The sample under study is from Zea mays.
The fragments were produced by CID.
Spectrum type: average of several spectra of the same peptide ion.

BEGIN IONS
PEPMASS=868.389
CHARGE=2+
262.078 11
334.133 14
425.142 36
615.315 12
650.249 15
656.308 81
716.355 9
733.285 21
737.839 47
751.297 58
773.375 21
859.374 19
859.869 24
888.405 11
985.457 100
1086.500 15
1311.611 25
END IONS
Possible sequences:
#1 TC(cam)YPQTPN(deam)GTGPATNR 99%
Modifications: carbamidomethylation on C2 and deamidation on N8
Intensity explained: 97%
Backbone bonds with an ion: 8 of 15
Interpreted peaks:
mz,ion
985.457,y10
656.308,y13^2
751.297,b6
737.839,y14^2
425.142,b3
1311.611,y13
859.869,parent-NH3^2
773.375,y8
733.285,b6-H2O
859.374,parent-H2O^2
1086.500,y11
650.249,b5
615.315,y6
262.078,b2
888.405,y9
716.355,y7